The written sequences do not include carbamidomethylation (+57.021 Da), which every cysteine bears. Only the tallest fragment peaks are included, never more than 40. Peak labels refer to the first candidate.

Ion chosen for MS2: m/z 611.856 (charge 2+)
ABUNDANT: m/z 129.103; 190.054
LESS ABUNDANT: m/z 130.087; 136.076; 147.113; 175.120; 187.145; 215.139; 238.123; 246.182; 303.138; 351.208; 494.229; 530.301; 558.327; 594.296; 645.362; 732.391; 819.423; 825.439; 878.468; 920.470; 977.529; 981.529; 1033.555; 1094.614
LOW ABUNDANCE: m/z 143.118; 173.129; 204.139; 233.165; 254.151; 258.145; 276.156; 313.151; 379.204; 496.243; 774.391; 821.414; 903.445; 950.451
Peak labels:
| m/z | ion |
|---|---|
| 147.113 | y(1) |
| 246.182 | y(2) |
| 825.439 | y(7) |
| 981.529 | y(9) |
| 1094.614 | y(10) |
| 878.468 | b(8) |
| 977.529 | b(9) |
| 129.103 | y(1)-H2O |
| 130.087 | y(1)-NH3 |
| 258.145 | internal GVT |
| 136.076 | imm(Y) |
Best hit: KLGVTESYVVK
Certainty: 0.99
Calculated monoisotopic mass: 1221.6969 Da
Explained intensity: 37%
Cleavages seen: 6 of 10
Protein match: T-complex protein 1 subunit beta (Q2F6C2)
Organism: Bombyx mori
Observed mass: 1221.697 Da

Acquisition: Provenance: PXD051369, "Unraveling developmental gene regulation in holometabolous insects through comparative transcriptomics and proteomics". Biological source: Bombyx mori. Recorded for this sample: material: whole animal; time: pupa, day 3 post-pupation; stage: pupa. Peptides were produced with trypsin as the protease. Peptides were fragmented with HCD and the spectra were recorded on Orbitrap Exploris 480.